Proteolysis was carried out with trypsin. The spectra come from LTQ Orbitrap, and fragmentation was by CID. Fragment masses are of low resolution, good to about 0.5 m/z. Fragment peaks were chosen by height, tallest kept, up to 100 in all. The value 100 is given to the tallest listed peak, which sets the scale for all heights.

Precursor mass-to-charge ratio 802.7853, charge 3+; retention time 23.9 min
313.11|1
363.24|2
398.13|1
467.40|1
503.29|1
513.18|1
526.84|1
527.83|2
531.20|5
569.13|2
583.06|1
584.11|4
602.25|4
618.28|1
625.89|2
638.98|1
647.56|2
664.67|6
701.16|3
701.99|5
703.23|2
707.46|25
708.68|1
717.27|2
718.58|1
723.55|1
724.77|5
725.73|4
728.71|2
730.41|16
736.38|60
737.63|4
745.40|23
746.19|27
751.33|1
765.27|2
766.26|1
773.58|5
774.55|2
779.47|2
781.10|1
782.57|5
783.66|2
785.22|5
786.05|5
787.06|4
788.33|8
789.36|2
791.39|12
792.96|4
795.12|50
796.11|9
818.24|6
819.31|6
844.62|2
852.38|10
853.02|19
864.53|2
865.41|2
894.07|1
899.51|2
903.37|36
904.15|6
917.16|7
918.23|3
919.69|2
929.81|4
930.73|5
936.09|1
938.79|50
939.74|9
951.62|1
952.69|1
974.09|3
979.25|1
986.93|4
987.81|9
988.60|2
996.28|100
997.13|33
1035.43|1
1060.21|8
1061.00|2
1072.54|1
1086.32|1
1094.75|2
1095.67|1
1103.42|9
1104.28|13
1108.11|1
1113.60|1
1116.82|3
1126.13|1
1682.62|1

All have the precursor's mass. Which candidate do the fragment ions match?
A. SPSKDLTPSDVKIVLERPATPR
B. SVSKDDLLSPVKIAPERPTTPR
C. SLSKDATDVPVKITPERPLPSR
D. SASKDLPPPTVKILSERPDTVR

SLSKDATDVPVKITPERPLPSR, choice C. Matched fragment ions of the b and y series: 3 for A, 6 for B, 24 for C and 6 for D.

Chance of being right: 0.99
Peak annotations: 363.24 = y6^2 | 531.20 = b5 | 602.25 = b6 | 707.46 = y6-H2O or y19^3 | 728.71 = b14^2 | 730.41 = y20-H2O^3 or y20-NH3^3 | 736.38 = y20^3 | 745.40 = y13^2 | 795.12 = y14^2 | 818.24 = b8 | 852.38 = y15^2 | 899.51 = b9-H2O | 903.37 = y16^2 | 919.69 = b17^2 | 938.79 = y17^2 | 996.28 = y18^2 | 1060.21 = y19^2 | 1103.42 = y20^2 | 1116.82 = b21^2